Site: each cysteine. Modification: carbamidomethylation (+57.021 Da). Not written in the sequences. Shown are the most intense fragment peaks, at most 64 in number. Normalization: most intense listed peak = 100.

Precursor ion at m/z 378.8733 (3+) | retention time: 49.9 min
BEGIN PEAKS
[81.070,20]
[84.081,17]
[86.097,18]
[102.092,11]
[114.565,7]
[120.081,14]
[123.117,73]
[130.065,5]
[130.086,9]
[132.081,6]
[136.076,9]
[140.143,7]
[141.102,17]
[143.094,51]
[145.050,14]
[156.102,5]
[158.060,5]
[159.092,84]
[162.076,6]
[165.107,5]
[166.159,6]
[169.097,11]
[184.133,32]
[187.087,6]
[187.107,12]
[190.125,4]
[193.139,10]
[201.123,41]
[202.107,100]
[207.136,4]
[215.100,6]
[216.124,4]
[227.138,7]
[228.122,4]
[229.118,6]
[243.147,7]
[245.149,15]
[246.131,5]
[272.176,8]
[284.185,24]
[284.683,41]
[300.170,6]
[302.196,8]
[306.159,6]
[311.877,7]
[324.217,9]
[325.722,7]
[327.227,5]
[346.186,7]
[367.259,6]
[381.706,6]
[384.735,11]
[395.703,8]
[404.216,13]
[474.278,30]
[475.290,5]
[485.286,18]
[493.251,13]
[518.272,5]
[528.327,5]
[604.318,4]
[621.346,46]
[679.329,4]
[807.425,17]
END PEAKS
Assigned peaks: y4 = 474.28 | y5 +F = 621.35 | y6 +W = 807.43 | y6^2+ = 404.22 | y8^2+ +DL = 518.27 | b2 +VD = 215.10 | y1-NH3 = 130.09 | y5-NH3 = 604.32 | y6-NH3^2+ = 395.70 | a2 = 187.11 | immonium K-NH3 = 84.08 | immonium L/I = 86.10 | immonium F = 120.08 | immonium W = 159.09
Suggested sequence: VDLWFGNRK (very strong)
PTMs: none
Molecular formula: C53H79N15O13
Precursor mass error: -0.1 ppm
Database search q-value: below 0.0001

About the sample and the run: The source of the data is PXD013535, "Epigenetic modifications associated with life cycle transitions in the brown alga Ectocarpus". Derived from Ectocarpus siliculosus. Recorded for this sample: strain: Ec32; material: histones from isolated nuclei; extract: acid-extracted histones, SDS-PAGE gel band, protease digest. Digestion protease: trypsin. Instrument used: Q Exactive HF-X. Fragmentation used: HCD.